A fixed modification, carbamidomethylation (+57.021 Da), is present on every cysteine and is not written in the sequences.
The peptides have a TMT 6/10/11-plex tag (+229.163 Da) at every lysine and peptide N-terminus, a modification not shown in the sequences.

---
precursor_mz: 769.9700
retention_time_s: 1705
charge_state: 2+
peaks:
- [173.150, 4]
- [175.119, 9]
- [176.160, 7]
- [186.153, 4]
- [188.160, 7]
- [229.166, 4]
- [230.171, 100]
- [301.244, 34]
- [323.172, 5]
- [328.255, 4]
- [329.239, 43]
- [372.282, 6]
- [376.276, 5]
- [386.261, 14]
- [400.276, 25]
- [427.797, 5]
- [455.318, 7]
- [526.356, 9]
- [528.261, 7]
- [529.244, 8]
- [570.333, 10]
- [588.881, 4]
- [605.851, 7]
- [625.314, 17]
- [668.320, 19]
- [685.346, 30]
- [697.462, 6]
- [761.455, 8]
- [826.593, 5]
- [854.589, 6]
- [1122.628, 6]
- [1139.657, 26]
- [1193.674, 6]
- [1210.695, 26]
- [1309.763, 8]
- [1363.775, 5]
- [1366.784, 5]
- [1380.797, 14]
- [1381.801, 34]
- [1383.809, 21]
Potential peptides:
1. VAPKPPQMGR (almost certain)
Mods: only the fixed ones; Calculated monoisotopic mass: 1537.9168 Da; Bonds covered: 5 of 9; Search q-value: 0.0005; Protein: Stromal interaction molecule 1 (Stim1, P70302); Protein positions: 533-542; Organism: Mus musculus; Order taken from the database: P3-K4, P5-Q7, M8-G9
Ions assigned: 175.119: y1; 685.346: y6; 1139.657: y8; 570.333: y8++; 1210.695: y9; 605.851: y9++; 329.239: b1; 400.276: b2; 854.589: b4; 588.881: b7++; 668.320: y6-NH3; 1122.628: y8-NH3; 1193.674: y9-NH3; 301.244: a1; 372.282: a2; 826.593: a4; 761.455: p-NH3++; 323.172: int. PPQ; 455.318: int. PK; 526.356: int. APK; 230.171: cleaved tag

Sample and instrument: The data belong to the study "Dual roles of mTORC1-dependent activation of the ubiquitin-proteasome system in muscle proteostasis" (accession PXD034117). The material is from Mus musculus. Experimental condition: material: skeletal muscle. Proteolysis was carried out with trypsin. Which instrument? Q Exactive HF.